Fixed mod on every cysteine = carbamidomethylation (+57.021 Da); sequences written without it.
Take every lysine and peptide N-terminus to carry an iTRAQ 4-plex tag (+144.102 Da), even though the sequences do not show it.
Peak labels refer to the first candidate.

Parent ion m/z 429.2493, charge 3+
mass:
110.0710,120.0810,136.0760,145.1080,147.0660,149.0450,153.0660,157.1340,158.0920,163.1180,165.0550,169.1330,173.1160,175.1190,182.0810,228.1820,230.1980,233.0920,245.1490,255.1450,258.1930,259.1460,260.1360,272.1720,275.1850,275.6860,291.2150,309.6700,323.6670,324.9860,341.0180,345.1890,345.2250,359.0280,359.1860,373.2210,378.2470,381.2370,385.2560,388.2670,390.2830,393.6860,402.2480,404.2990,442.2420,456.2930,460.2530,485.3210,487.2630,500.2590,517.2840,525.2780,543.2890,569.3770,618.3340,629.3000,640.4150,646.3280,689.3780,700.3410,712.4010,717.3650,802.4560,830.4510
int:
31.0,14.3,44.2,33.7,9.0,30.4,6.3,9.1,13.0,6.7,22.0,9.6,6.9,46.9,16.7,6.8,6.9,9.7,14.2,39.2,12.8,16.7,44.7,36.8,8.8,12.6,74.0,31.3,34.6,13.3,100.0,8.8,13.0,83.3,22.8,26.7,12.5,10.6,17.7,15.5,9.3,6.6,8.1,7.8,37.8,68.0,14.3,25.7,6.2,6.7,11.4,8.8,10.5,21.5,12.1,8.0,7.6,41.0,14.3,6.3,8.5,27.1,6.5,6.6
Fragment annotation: 175.1190 y1; 272.1720 y2; 385.2560 y3; 456.2930 y4; 569.3770 y5; 640.4150 y6; 517.2840 b3; 259.1460 b3^2; 646.3280 b4; 323.6670 b4^2; 717.3650 b5; 359.1860 b5^2; 830.4510 b6; 158.0920 y1-17; 255.1450 y2-17; 500.2590 b3-17; 629.3000 b4-17; 700.3410 b5-17; 442.2420 b7-18^2; 618.3340 a4; 802.4560 a6; 145.1080 whole tag
Potential peptides:
- RSEEALALPR: 0.99
Formula: C52[13C]3H96N17[15N]O17
Intensity explained: 39%
Protein match: Bifunctional epoxide hydrolase 2 (Ephx2, P34914)
Residues: 25-34
Taxon: Mus musculus
Observed mass: 1284.726 Da
Order taken from the database: R1-E3

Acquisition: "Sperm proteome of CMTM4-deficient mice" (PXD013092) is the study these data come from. Biological source: Mus musculus. Conditions of this sample: material: sperm; itraq mix: Cmtm4 knockout and wild type. Proteins were digested with trypsin. The instrument was Q Exactive.